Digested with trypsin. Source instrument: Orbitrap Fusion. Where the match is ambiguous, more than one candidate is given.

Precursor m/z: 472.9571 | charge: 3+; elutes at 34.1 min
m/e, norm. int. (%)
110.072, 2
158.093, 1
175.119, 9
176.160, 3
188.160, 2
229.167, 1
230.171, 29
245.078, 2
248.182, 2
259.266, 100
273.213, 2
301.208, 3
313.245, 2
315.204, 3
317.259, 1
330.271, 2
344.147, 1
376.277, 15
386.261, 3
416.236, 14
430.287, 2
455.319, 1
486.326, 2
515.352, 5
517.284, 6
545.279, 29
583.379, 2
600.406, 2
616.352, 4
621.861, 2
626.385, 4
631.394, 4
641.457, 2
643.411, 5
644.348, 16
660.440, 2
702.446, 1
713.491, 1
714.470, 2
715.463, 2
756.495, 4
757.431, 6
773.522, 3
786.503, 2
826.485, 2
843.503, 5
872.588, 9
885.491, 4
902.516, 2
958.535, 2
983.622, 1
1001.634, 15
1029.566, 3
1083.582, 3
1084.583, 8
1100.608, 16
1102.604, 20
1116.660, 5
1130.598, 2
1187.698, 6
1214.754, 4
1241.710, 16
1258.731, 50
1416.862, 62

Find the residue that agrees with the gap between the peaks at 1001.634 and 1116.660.
Here the gap is 115.026, a match for aspartate (D) with its residue mass of 115.027.

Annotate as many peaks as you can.
y1 (175.119) | y3 (660.440) | y4 (773.522) | y5 (872.588) | y6 (1001.634) | y7 (1116.660) | b1 (301.208) | b2 (416.236) | b3 (545.279) | b4 (644.348) | b5 (757.431) | b6 (885.491) | y1-NH3 (158.093) | y2-NH3 (515.352) | y3-NH3 (643.411) | y4-NH3 (756.495) | y6-H2O (983.622) | a1 (273.213) | a3 (517.284) | a4 (616.352) | precursor (1416.862) | DEV internal (344.147) | cleaved tag (230.171)

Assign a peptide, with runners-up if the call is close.
(tmt)-ADEVLQK(tmt)R
Conf.: near certain, 99%
Alternatives: none close

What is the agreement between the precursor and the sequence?
Calculated m/z: 472.9573; error: -0.5 ppm.

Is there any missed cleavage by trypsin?
Total missed: 1 (after K7).

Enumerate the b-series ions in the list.
b1, b2, b3, b4, b5 and b6.

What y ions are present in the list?
y1, y3, y4, y5, y6 and y7.